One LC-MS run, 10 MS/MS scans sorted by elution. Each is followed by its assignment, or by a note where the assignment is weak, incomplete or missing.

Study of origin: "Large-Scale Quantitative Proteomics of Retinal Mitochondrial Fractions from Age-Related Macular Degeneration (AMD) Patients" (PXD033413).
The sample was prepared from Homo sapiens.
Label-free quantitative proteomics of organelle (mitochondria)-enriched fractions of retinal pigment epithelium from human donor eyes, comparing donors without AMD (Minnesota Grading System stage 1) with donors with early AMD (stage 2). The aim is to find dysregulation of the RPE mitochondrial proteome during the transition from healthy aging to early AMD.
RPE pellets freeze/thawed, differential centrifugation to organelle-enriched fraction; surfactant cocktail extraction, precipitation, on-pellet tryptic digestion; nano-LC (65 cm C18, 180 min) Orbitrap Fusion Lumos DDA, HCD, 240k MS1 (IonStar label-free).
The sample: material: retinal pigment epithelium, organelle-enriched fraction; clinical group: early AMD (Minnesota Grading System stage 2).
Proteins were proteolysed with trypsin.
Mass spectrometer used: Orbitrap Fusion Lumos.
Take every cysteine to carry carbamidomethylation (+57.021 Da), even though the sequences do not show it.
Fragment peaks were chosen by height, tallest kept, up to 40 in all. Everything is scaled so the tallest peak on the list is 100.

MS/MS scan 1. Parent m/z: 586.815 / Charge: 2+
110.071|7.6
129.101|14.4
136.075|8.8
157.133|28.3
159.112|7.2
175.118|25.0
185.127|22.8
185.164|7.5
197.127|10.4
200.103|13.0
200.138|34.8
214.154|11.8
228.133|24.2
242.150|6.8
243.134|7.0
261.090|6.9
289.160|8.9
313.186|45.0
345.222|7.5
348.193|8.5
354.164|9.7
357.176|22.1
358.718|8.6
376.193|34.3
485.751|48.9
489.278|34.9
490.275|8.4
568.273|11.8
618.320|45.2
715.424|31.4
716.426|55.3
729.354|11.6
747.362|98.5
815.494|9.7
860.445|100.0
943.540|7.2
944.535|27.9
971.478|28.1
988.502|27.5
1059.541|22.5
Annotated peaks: a2 at 157.133, y1 at 175.118, b2 at 185.127, int(AQ) at 200.103, int(QL-28) at 214.154, int(QL) at 242.150, int(LE) at 243.134, y2 at 289.160, b3 at 313.186, y3 at 376.193, y8-18(2+) at 485.751, y4 at 489.278, y5 at 618.320, y6-18 at 729.354, y6 at 747.362, y7 at 860.445, y8-17 at 971.478, y8 at 988.502, y9 at 1059.541
First choice: LAQLEELSNR
Conf.: secure
Other possibilities: none
Modifications: none | Molecular formula: C49H85N15O18 | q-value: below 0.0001 | Source protein: Transient receptor potential cation channel subfamily M member 1 (TRPM1, Q7Z4N2) | Measured neutral mass: 1171.615 Da

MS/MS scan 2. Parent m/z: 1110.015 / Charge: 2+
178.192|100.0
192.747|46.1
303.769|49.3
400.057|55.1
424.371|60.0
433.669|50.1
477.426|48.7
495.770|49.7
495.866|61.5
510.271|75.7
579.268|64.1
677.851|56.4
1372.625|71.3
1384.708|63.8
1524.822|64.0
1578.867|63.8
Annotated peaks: y4 at 510.271, b5-18 at 579.268, y12 at 1372.625
First choice: HCISVIHDGQQTAFDFTSR
Conf.: uncertain
Other possibilities: none
Measured neutral mass: 2218.015 Da

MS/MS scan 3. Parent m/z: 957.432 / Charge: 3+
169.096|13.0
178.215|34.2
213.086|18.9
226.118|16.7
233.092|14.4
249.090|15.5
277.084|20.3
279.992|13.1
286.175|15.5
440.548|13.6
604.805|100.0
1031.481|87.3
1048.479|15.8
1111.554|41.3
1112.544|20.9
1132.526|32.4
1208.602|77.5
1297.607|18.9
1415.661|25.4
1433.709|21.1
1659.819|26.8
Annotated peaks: b2-64 at 213.086, int(PQ) at 226.118, a2 at 249.090, b2 at 277.084, y11(2+) at 604.805, y10 at 1111.554, y11 at 1208.602, y22(2+) at 1297.607, y13 at 1433.709, y15 at 1659.819
First choice: M[+15.9949]EPDMYWNKPEPQPPYTAASAQFR
Conf.: uncertain
Other possibilities: none
Measured neutral mass: 2869.274 Da

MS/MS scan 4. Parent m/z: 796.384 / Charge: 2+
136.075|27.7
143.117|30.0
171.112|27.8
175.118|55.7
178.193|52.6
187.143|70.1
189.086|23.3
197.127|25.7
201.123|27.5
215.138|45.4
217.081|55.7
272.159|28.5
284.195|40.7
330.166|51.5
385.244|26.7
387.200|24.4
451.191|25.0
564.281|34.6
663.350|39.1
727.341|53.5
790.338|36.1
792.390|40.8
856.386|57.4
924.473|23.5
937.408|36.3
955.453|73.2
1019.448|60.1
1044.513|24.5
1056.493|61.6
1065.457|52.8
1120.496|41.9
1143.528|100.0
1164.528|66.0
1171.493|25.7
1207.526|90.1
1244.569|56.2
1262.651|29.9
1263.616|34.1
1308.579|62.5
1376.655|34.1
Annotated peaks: Imm-Y at 136.075, a2 at 143.117, b2 at 171.112, y1 at 175.118, int(GLT) at 272.159, b3 at 284.195, b4 at 385.244, y3-64 at 387.200, y3 at 451.191, y4 at 564.281, y5 at 727.341, y6-64 at 792.390, y6 at 856.386, y7-64 at 955.453, y7 at 1019.448, y8-64 at 1056.493, y8 at 1120.496, y9-64 at 1143.528, y9 at 1207.526, y10-64 at 1244.569, y10 at 1308.579
First choice: LGLTSTYEYLEM[+15.9949]R
Conf.: secure
Other possibilities: none
Modifications: oxidation on M12 | Molecular formula: C70H110N16O24S | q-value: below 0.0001 | Source protein: Sodium/iodide cotransporter (SLC5A5, Q92911) | Measured neutral mass: 1590.753 Da

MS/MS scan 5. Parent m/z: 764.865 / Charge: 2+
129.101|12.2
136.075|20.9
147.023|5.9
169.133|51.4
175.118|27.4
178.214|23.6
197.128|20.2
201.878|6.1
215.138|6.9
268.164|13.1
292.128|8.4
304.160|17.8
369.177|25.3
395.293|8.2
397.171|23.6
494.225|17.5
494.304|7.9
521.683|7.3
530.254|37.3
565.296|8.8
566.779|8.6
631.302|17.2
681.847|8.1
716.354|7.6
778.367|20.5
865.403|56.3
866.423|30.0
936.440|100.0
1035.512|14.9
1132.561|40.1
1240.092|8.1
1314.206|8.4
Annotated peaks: int(PV-28) at 169.133, y1 at 175.118, int(PV) at 197.128, int(PVA) at 268.164, y2 at 304.160, a4 at 369.177, b4 at 397.171, b5 at 494.225, y4 at 530.254, y10(2+) at 566.779, y5 at 631.302, y6 at 778.367, y7 at 865.403, y8 at 936.440, y9 at 1035.512, y10 at 1132.561
First choice: [-17.0265]-QGDLPVASFTPEER
Conf.: secure
Other possibilities: none
Modifications: cyclisation to pyroglutamate on the N-terminus | Molecular formula: C67H101N17O24 | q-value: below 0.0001 | Source protein: EPM2A-interacting protein 1 (EPM2AIP1, Q7L775) | Measured neutral mass: 1527.715 Da

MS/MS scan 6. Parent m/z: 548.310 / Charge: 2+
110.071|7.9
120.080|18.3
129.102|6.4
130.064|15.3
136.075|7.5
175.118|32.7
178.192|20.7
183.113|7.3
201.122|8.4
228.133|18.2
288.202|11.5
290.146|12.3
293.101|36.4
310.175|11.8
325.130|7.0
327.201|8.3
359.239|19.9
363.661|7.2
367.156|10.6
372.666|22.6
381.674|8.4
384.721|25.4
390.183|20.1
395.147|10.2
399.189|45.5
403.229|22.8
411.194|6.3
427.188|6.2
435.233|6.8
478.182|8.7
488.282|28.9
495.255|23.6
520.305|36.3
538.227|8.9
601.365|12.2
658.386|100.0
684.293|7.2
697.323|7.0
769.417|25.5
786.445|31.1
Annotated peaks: y1 at 175.118, a2 at 183.113, int(VQ) at 228.133, y2 at 288.202, b3 at 310.175, int(VVQ) at 327.201, y3 at 359.239, y7-18(2+) at 384.721, y4 at 488.282, b5 at 495.255, y5 at 601.365, y6 at 658.386, y7-17 at 769.417, y7 at 786.445
First choice: [-17.0265]-QVVQGLEALR
Conf.: secure
Other possibilities: none
Modifications: cyclisation to pyroglutamate on the N-terminus | Molecular formula: C48H82N14O15 | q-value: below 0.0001 | Source protein: Kinesin light chain 3 (KLC3, Q6P597) | Measured neutral mass: 1094.605 Da

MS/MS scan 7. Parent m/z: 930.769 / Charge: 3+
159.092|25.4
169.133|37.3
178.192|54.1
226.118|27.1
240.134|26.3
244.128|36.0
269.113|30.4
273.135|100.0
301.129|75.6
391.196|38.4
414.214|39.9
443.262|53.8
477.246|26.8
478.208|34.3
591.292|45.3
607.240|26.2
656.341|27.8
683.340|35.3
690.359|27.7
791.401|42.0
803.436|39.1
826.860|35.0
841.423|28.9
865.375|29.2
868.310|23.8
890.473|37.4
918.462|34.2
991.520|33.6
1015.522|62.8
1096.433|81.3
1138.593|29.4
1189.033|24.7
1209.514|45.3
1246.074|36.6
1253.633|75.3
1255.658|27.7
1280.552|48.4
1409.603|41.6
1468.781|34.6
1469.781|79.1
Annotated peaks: int(KDF) at 391.196, y5 at 477.246, y8 at 791.401, b14(2+) at 826.860, b7 at 868.310, y9 at 890.473, y10 at 991.520, b9 at 1096.433, y11 at 1138.593, b10 at 1209.514, y12 at 1253.633, b11 at 1280.552, b12 at 1409.603
First choice: [-17.0265]-QFDQDHNLDLAEKDFTVNTVAGAMK
Conf.: probable
Other possibilities: none
Modifications: cyclisation to pyroglutamate on the N-terminus | Molecular formula: C121H184N32O42S | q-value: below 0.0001 | Source protein: Rho GTPase-activating protein 35 (ARHGAP35, Q9NRY4) | Measured neutral mass: 2789.285 Da

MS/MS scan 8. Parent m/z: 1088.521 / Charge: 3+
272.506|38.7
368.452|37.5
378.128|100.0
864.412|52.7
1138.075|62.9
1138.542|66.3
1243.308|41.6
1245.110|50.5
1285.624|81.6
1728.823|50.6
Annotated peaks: b3 at 378.128, y14(2+) at 864.412, y19(2+) at 1138.075, y21(2+) at 1245.110, y10 at 1285.624
First choice: DDFLGQVDVPLSHLPTEDPTM[+15.9949]ERPYTFK
Conf.: uncertain
Other possibilities: none
Measured neutral mass: 3262.541 Da

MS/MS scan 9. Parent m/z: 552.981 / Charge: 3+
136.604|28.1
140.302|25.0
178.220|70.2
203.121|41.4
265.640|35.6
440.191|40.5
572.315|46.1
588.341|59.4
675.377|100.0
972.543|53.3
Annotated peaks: a2 at 203.121, b5 at 572.315, y5 at 588.341, y6 at 675.377, y9 at 972.543
First choice: MVLLDLPSISSQVVR
Conf.: probable
Other possibilities: none
Modifications: none | Molecular formula: C73H129N19O22S | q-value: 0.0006 | Source protein: Vacuolar protein sorting-associated protein 53 homolog (VPS53, Q5VIR6) | Measured neutral mass: 1655.921 Da

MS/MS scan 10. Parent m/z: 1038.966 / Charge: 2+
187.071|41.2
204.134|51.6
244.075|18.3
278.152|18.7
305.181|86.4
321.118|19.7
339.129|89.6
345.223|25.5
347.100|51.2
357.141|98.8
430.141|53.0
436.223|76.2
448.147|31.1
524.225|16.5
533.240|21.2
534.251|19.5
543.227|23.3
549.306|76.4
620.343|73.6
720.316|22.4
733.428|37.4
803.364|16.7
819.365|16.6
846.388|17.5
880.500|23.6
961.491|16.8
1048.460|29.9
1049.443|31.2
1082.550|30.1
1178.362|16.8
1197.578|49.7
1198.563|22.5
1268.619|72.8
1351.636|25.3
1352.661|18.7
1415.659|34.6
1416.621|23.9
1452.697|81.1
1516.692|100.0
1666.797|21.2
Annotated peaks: b2 at 187.071, y2 at 204.134, y3 at 305.181, b3 at 347.100, b4-18 at 430.141, y4 at 436.223, b4 at 448.147, b5-18 at 543.227, y5 at 549.306, y6 at 620.343, y7 at 733.428, y8 at 880.500, y10 at 1082.550, y11 at 1197.578, y12 at 1268.619, y13 at 1415.659, y14-64 at 1452.697, y14 at 1516.692
First choice: ADCTITM[+15.9949]ADSDFLALMTGK
Conf.: secure
Other possibilities: none
Modifications: oxidation on M7 | Molecular formula: C86H141N21O32S3 | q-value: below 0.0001 | Source protein: Sterol carrier protein 2 (SCP2, P22307) | Measured neutral mass: 2075.917 Da